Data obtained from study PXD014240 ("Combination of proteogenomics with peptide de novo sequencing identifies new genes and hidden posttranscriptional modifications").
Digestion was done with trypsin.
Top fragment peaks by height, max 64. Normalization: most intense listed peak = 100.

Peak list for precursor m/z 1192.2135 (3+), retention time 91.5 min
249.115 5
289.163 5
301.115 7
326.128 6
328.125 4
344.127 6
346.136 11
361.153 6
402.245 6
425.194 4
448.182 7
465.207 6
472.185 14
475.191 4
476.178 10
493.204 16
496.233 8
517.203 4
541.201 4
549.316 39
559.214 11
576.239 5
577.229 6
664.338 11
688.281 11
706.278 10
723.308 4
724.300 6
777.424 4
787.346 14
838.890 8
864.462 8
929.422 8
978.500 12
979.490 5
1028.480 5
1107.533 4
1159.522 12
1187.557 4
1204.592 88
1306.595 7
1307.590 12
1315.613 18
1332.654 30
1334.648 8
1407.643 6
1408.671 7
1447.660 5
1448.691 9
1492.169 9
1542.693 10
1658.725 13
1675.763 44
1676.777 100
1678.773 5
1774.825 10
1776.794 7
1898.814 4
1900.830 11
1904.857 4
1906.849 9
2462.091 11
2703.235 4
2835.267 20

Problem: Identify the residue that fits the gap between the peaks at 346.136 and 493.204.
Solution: A gap of 147.068 fits phenylalanine (F), residue mass 147.068.

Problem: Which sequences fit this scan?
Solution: SSGNFTFMQIYQAGHMVPMDQPENSLDFLNR
Estimated confidence: 99%

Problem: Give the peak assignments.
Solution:
| m/z | ion |
|---|---|
| 289.163 | y2+ |
| 326.128 | int. GHM |
| 328.125 | b4-H2O+ |
| 344.127 | int. PMD |
| 346.136 | b4+ |
| 402.245 | y3+ |
| 425.194 | int. GHMV |
| 465.207 | a5+ |
| 472.185 | int. PMDQ |
| 475.191 | b5-H2O+ |
| 476.178 | b5-NH3+ |
| 493.204 | b5+ |
| 549.316 | y4+ |
| 576.239 | b6-H2O+ |
| 577.229 | b6-NH3+ |
| 664.338 | y5+ |
| 723.308 | b7-H2O+ |
| 724.300 | b7-NH3+ |
| 777.424 | y6+ |
| 864.462 | y7+ |
| 978.500 | y8+ |
| 1107.533 | y9+ |
| 1187.557 | y10-NH3+ |
| 1204.592 | y10+ |
| 1315.613 | y11-NH3+ |
| 1332.654 | y11+ |
| 1408.671 | y24-H2O++ |
| 1447.660 | y12+ |
| 1658.725 | y14-NH3+ |
| 1675.763 | y14+ |
| 1774.825 | y15+ |
| 2462.091 | y21+ |
| 2703.235 | y23+ |